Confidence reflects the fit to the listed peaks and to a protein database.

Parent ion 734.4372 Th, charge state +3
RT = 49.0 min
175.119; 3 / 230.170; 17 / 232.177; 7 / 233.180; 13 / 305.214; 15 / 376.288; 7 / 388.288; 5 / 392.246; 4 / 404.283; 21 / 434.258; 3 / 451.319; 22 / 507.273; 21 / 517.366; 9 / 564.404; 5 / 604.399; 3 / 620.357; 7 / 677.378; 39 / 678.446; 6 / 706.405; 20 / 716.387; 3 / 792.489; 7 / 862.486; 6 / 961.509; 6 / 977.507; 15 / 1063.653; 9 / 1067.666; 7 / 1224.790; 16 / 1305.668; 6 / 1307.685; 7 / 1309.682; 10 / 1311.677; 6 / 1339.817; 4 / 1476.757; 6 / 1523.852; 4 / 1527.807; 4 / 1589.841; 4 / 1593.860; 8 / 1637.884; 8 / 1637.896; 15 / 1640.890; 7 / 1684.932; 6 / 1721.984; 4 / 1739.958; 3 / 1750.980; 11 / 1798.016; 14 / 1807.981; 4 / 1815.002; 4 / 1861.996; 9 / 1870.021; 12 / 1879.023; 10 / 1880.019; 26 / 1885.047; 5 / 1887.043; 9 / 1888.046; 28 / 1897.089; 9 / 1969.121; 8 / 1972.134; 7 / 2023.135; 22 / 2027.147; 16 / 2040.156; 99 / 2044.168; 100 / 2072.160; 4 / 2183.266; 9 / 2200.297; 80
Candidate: [TMTpro]-VLSEEDK[TMTpro]NNIK[TMTpro], firm, 99%
Modified residues: a TMTpro tag on the N-terminus, a TMTpro tag on K7 and a TMTpro tag on K11
Chemical formula: C78[13C]21H168N18[15N]6O30
Calculated mass: 2200.2885 Da
Matched intensity: 21%
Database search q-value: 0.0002
From protein: Alpha globin (Hba-a3, A0A9K3Y8D0)
Taxon: Rattus norvegicus
Order taken from the database: none
Fragment ions:
  451.32 y_1
  404.28 b_1
  1224.79 y_5
  305.21 whole tag
  977.51 b_6
  1637.90 b_9
  1798.02 y_10
  1750.98 b_10
  517.37 b_2
  792.49 y_4
  376.29 a_1
  1684.93 y_9
  678.45 y_3
  862.49 b_5
  564.40 y_2
  1339.82 y_6
  1523.85 b_8
  604.40 b_3

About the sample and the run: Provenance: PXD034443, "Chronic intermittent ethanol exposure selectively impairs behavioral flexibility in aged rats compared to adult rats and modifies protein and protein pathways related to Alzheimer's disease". Taxon: Rattus norvegicus. Protease used: trypsin. Measurements were performed with Q Exactive HF as the instrument.